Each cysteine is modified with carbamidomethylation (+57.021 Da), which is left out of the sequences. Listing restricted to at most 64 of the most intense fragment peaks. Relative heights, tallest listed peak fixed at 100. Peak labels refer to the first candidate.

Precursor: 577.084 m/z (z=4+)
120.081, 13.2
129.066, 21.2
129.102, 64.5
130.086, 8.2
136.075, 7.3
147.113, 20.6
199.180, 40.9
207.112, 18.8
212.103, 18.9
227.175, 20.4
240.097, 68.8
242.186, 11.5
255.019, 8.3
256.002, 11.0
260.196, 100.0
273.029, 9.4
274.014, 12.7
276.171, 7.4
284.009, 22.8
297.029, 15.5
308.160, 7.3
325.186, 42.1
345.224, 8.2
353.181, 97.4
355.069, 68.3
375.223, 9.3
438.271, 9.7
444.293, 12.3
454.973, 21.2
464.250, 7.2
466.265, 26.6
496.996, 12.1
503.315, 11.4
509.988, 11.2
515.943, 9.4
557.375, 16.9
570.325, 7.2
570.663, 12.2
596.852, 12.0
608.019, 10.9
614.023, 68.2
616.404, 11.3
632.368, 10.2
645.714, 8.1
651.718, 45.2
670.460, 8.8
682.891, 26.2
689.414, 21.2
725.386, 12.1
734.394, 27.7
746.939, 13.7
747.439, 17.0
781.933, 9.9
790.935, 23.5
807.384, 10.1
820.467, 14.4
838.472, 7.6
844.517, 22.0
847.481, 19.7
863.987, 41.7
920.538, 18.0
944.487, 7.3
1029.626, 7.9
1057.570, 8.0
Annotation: 147.113 y1 +K, 260.196 y2 +L, 375.223 y3 +D, 503.315 y4 +K, 616.404 y5 +I, 844.517 y7 +DL, 1029.626 y9 +GK, 596.852 y10++ +Y, 632.368 y11++ +A, 682.891 y12++ +T, 746.939 y13++ +K, 820.467 y14++ +F, 863.987 y15++ +S, 920.538 y16++ +L, 614.023 y16+++, 651.718 y17+++ +L, 689.414 y18+++ +I, 240.097 b2 +[-17.0265]-QQ, 353.181 b3 +I, 466.265 b4 +L, 129.102 y1-H2O, 130.086 y1-NH3, 242.186 y2-H2O, 212.103 a2, 325.186 a3, 438.271 a4, 199.180 internal-IL-CO, 227.175 internal-IL, 276.171 internal-FK, 464.250 internal-SFKT, 120.081 Imm-F, 136.075 Imm-Y, 747.439 y13++ M+1
Candidates:
* [-17.0265]-QQILLSFKTAYGKDLIKDLK (confidence 99%)
Modifications: cyclisation to pyroglutamate on the N-terminus
Bonds covered: 16 of 19
Protein: Annexin A11 (ANXA11, P50995)
Taxon: Homo sapiens
Measured neutral mass: 2304.307 Da
Stretches of unproven order: Q1-Q2, G12-K13, D14-L15

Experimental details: organism=Homo sapiens. Digestion protease: trypsin. How were the ions fragmented? By HCD.